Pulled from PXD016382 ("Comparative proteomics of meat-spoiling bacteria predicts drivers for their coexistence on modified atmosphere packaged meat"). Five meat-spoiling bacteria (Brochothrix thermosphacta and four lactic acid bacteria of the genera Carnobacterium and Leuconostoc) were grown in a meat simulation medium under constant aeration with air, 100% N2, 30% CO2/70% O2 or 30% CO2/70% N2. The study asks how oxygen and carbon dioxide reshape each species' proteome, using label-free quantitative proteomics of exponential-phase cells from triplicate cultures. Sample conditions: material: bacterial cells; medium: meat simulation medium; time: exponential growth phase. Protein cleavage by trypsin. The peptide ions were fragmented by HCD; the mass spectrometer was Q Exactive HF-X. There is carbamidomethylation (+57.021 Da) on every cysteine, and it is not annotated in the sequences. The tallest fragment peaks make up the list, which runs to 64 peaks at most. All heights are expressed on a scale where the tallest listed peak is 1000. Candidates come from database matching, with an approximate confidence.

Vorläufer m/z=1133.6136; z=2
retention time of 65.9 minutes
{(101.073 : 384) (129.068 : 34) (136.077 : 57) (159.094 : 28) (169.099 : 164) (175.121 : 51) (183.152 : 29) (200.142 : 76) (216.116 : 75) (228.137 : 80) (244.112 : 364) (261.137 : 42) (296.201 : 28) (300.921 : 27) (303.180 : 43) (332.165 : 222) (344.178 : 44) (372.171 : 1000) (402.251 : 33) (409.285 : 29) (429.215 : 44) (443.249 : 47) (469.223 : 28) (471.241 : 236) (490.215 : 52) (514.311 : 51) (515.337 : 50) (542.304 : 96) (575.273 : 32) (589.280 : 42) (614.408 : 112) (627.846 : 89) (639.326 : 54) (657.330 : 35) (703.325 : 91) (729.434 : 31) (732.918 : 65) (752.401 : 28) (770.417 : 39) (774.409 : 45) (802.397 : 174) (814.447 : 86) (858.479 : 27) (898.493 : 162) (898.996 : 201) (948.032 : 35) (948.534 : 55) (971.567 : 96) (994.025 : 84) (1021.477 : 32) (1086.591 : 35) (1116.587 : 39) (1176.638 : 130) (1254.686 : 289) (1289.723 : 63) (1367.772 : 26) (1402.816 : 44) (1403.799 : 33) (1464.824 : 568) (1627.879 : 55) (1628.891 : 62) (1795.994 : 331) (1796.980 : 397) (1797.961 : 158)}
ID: GWQVPAYPLPADLEDVLVQR
Posterior probability: 99%
Modified residues: none; Chemical formula: C105H160N26O30; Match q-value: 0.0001; Protein: Glutamate decarboxylase (RAK27_01765, A0AAW9K1S3); Position in protein: 402-421
Fragment annotation:
175.121,y1+
303.180,y2+
402.251,y3+
515.337,y4+
614.408,y5+
729.434,y6+
858.479,y7+
971.567,y8+
1086.591,y9+
1254.686,y11+
627.846,y11++
1367.772,y12+
1464.824,y13+
732.918,y13++
1627.879,y14+
814.447,y14++
1795.994,y16+
898.493,y16++
948.032,y17++
244.112,b2+
372.171,b3+
471.241,b4+
802.397,b7+
216.116,a2+
344.178,a3+
443.249,a4+
169.099,int. PA
200.142,int. QV-CO
228.137,int. QV
332.165,int. PAY
429.215,int. PAYP
542.304,int. PAYPL
101.073,immonium Q
136.077,immonium Y
159.094,immonium W
898.996,y16++ isotope
948.534,y17++ isotope
1628.891,y14+ isotope